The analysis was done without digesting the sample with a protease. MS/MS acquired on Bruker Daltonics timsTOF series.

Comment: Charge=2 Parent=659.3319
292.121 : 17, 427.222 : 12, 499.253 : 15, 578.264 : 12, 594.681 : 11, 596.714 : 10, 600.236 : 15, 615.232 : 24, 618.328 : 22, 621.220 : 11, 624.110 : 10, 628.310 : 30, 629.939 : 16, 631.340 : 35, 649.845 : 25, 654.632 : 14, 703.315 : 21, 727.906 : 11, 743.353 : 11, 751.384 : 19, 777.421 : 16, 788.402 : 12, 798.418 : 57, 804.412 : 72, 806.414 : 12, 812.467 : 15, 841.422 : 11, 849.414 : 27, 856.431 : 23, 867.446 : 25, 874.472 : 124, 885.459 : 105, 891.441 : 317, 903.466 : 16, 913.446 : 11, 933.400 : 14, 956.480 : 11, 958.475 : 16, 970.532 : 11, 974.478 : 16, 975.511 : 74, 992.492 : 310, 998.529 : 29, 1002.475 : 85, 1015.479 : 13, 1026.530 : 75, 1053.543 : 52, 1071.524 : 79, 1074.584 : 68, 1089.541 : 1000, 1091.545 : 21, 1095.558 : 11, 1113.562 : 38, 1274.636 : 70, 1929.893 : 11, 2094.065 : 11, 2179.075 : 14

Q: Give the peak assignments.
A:
y_9: 1089.541
y_7: 891.441
y_8: 992.492
a_8: 885.459
y_9-H2O: 1071.524
b_9: 1026.530
y_6: 804.412
b_10: 1113.562
int PTSWR: 628.310
a_9: 998.529
b_7: 856.431
y_5: 618.328
y_8-H2O: 974.478
b_4: 427.222
b_10-H2O: 1095.558
b_8: 913.446

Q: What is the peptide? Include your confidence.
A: DLPTSWRGLSW
Posterior probability: 0.99